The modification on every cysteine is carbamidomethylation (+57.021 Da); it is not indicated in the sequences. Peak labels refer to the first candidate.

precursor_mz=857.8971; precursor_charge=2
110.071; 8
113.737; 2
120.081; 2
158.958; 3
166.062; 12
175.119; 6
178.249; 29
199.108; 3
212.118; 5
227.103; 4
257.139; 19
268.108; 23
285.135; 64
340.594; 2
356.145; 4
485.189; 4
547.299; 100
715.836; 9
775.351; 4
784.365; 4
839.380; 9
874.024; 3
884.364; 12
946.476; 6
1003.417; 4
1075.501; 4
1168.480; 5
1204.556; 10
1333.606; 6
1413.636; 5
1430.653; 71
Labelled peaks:
y_5	547.299
y_12	1430.653
b_2	285.135
a_2	257.139
y_10	1204.556
y_12++	715.836
Imm-H	110.071
y_1	175.119
y_8	946.476
y_11	1333.606
b_9	1168.480
y_12-NH3	1413.636
int(PE)	227.103
int(PEEE)	485.189
y_13++	784.365
int(PEE)	356.145
y_13-H2O++	775.351
int(PE-CO)	199.108
Imm-F	120.081
Call: FHPEEEK(ac)NDPGFAR
Match confidence: 0.85
Competing matches: none close
Modified residues: acetylation on K7
Formula: C76H107N21O25
Matched intensity: 75%
Backbone bonds with an ion: 7 of 13
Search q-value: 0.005
Neutral mass: 1713.780 Da

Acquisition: In terms of species, the sample is from Moorella thermoacetica ATCC 39073. Sample details: strain: ATCC 39073. The peptides result from digestion with trypsin. Acquired on Orbitrap Fusion Lumos with HCD.